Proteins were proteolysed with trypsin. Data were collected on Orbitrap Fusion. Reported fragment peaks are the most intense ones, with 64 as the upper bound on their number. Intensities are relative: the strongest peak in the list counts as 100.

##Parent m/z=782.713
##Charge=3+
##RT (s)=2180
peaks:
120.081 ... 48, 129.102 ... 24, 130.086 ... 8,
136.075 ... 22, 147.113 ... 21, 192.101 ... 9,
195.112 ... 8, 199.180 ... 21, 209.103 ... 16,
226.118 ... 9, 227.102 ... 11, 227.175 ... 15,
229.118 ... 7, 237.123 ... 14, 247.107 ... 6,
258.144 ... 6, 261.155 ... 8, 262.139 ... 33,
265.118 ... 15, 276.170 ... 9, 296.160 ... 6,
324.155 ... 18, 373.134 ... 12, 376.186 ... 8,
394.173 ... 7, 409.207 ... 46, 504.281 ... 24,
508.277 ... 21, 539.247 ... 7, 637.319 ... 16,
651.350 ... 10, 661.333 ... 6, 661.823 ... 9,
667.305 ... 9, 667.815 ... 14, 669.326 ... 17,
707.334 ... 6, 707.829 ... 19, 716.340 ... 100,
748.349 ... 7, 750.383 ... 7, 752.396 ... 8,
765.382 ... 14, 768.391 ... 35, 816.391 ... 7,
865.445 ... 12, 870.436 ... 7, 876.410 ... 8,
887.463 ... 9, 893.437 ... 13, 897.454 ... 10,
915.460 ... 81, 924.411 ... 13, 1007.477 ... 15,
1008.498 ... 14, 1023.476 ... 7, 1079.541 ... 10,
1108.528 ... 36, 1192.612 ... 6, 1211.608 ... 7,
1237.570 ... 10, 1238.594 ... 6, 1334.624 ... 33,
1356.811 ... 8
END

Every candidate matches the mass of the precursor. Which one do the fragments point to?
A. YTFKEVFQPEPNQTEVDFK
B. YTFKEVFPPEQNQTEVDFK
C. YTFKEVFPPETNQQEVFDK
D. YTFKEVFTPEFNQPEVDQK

Answer: C
The b and y ion matches total 9 for A, 14 for B, 17 for C and 7 for D.

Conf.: 99%
Explained peaks: 716.340 is y12 2+; 915.460 is b7; 120.081 is Imm-F; 409.207 is y3; 1108.528 is y9; 768.391 is b6; 1334.624 is y11; 262.139 is y2; 504.281 is int. FKEV; 129.102 is y1-H2O; 136.075 is Imm-Y; 147.113 is y1; 508.277 is y4; 707.829 is y12-NH3 2+; 324.155 is int. PPE; 669.326 is b5; 637.319 is y5; 265.118 is b2; 1007.477 is y8; 667.815 is y11 2+; 237.123 is a2; 765.382 is y6; 893.437 is y7; 227.102 is int. PE; 897.454 is b7-H2O; 1237.570 is y10; 661.823 is b11-NH3 2+; 276.170 is int. FK; 667.305 is int. PPETNQ; 887.463 is a7; 195.112 is int. PP; 876.410 is y7-NH3; 130.086 is y1-NH3; 376.186 is b6-NH3 2+; 748.349 is y6-NH3; 750.383 is b6-H2O; 539.247 is int. PPETN; 229.118 is int. EV; 394.173 is b3-H2O; 247.107 is b2-H2O; 661.333 is b11-H2O 2+; 258.144 is int. KE; 707.334 is y12-H2O 2+